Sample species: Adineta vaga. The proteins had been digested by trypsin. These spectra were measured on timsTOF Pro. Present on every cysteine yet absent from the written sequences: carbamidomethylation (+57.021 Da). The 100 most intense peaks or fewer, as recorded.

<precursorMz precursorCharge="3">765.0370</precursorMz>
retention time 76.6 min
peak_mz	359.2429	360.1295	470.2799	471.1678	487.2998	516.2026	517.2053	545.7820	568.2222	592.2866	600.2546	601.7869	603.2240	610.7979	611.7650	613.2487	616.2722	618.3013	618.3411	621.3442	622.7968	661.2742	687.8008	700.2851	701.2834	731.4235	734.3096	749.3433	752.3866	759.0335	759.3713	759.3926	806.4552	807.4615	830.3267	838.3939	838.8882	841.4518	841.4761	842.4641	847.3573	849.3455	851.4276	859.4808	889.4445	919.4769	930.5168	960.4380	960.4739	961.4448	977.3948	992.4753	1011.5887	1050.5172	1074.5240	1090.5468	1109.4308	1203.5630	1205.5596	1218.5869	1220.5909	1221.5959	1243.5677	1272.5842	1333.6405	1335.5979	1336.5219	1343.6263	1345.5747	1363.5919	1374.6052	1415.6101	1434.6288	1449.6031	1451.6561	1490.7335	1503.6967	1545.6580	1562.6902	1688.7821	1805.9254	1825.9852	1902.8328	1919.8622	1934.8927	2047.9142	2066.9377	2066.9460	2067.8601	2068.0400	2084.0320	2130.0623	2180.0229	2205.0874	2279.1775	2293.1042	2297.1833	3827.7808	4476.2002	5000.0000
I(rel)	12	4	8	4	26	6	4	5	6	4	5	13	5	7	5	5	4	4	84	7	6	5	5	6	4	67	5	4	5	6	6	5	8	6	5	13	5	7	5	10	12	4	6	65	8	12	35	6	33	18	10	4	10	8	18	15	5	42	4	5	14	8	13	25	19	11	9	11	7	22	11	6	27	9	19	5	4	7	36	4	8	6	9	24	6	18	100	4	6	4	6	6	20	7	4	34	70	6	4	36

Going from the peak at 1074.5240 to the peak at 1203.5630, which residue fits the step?
Gap of 129.0390 observed, consistent with residue mass 129.0426 for glutamate (E).

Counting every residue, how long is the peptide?
Number of residues: 19.

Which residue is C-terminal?
R (arginine).

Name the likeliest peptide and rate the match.
LLFACHFANECAQLMQLAR
Posterior probability: 0.99

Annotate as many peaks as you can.
359.2429 [y(3)]; 470.2799 [y(4)-NH3]; 487.2998 [y(4)]; 516.2026 [internal FACH]; 517.2053 [internal FACH iso1]; 545.7820 [y(9)^2]; 601.7869 [y(10)-NH3^2]; 618.3411 [y(5)]; 731.4235 [y(6)]; 759.0335 [prec-H2O^3]; 759.3713 [prec-H2O^3 iso1]; 838.3939 [b(14)^2]; 838.8882 [b(14)^2 iso1]; 842.4641 [y(7)-NH3]; 859.4808 [y(7)]; 889.4445 [b(7)]; 930.5168 [y(8)]; 960.4380 [y(16)^2]; 960.4739 [b(8)]; 1074.5240 [b(9)]; 1090.5468 [y(9)]; 1203.5630 [b(10)]; 1333.6405 [y(11)]; 1335.5979 [a(11)]; 1345.5747 [b(11)-H2O]; 1363.5919 [b(11)]; 1434.6288 [b(12)]; 1545.6580 [b(13)-NH3]; 1562.6902 [b(13)]; 1688.7821 [y(14)]; 1902.8328 [y(16)-NH3]; 1919.8622 [y(16)]; 1934.8927 [b(16)]; 2066.9377 [y(17)]; 2180.0229 [y(18)]; 2293.1042 [prec]

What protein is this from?
Mitochondrial pyruvate carrier (EDS130_LOCUS10990, A0A814BDP2, Adineta ricciae), residues 107 to 125 (shared; other genes: 6).

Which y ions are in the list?
y3, y4, y5, y6, y7, y8, y9, y11, y14, y16, y17 and y18.

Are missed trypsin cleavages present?
None were missed.

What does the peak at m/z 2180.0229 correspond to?
Identity of m/z 2180.0229: y(18) - the last 18 residues (LFACHFANECAQLMQLAR), charge 1+.